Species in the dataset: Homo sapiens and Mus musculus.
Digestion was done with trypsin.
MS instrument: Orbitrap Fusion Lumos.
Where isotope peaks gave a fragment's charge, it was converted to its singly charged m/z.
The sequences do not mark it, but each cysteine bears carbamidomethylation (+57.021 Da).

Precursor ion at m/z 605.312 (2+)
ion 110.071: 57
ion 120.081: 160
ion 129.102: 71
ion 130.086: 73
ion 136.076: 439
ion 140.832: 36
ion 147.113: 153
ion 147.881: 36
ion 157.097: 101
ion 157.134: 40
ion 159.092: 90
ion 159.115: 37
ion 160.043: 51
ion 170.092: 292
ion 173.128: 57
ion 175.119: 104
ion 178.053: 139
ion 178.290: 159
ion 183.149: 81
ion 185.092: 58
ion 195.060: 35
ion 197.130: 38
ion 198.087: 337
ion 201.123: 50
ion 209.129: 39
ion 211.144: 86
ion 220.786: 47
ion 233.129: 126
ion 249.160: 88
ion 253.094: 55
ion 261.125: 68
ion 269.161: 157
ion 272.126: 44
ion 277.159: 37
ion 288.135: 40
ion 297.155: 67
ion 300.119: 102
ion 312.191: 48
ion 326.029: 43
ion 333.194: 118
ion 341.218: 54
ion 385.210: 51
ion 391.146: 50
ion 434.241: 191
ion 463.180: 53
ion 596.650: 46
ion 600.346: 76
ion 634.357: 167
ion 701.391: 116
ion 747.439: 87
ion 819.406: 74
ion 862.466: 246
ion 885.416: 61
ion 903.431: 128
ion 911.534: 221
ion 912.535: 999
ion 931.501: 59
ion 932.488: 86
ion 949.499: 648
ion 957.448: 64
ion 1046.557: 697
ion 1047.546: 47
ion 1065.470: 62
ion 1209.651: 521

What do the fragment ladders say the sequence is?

Precursor at m/z 605.312 and 2+, hence neutral mass 1208.609 Da.

Start at 19.018 (water plus a proton) and follow the y series from the C-terminus:
y1 147.113: +128.095 = K
y2 333.194: +186.081 = W
y3 434.241: +101.047 = T
y5 634.357: +200.116 = possibly L/I + S, or T + V
y6 747.439: +113.082 = L/I
y7 862.466: +115.027 = D
y8 949.499: +87.033 = S
y9 1046.557: +97.058 = P
Gap between the last y ion and the whole peptide (MH+): 163.06 = Y

Reading the b ions from the N-terminus, with a proton (1.007) as the start:
b2 261.125: +260.118 = possibly L/I + M(+15.99), or P + Y
b4 463.180: +202.055 = possibly D + S

That gives YPSDL[200.116]TWK; these steps do not settle the rest. L is written for L/I.

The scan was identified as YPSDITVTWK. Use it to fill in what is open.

200.116: TV, 200.116 by calculation
Whole peptide: calculated 1208.608 Da, measured 1208.609.

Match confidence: confident, 99%
Labelled peaks: 147.11 is y1, 333.19 is y2, 434.24 is y3, 634.36 is y5, 747.44 is y6, 862.47 is y7, 949.50 is y8, 1046.56 is y9, 261.13 is b2, 463.18 is b4, 129.10 is y1-H2O, 130.09 is y1-NH3, 931.50 is y8-H2O, 932.49 is y8-NH3, 233.13 is a2, 300.12 is internal PSD, 136.08 is imm. Y, 159.09 is imm. W